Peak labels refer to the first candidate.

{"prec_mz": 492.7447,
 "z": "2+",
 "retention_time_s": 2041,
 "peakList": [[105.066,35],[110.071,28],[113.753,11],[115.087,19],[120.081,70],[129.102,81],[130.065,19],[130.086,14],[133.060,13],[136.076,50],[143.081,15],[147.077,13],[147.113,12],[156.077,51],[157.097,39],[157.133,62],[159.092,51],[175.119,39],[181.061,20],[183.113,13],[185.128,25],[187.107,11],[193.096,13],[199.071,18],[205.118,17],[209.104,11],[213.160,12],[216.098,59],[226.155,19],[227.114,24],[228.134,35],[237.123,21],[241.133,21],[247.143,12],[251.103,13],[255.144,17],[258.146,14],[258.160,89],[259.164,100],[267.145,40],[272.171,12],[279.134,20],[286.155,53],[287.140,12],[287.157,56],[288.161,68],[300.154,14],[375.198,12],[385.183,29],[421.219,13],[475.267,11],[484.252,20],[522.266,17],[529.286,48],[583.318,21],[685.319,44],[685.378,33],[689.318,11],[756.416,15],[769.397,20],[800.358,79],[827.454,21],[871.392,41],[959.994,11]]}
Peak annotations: y6 (800.36), imm(F) (120.08), a2 (157.13), imm(Y) (136.08), y7 (871.39), y1 (175.12), b2 (185.13), y4 (522.27), b3 (300.15), y3 (375.20)
Top hit: LADYFAER
Confidence in the match: 99%
Runners-up: n/a
Monoisotopic mass: 983.4712 Da | Precursor mass error: +3.7 ppm | Share of listed intensity explained: 21% | Bond coverage: 6 of 7 | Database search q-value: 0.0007 | Protein: Probable NADPH dependent 2,4-dienoyl-CoA reductase FadH (2,4-dienoyl coenzyme A reductase) (4-enoyl-CoA reductase) (fadH, O50431) | Position in protein: 42-49 | Measured neutral mass: 983.475 Da | Stretches of unproven order: A6-E7

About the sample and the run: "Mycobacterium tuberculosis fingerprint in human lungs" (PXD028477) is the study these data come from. The study covers Homo sapiens and Mycobacterium tuberculosis H37Rv. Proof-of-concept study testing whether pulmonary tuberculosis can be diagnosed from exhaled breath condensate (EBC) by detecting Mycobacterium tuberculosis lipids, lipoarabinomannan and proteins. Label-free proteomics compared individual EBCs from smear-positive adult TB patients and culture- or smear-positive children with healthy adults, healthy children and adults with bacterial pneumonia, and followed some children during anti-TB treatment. Sample conditions: material: exhaled breath condensate; extract: total protein, trypsin digest. Digestion protease: trypsin. The data come from Q Exactive HF-X.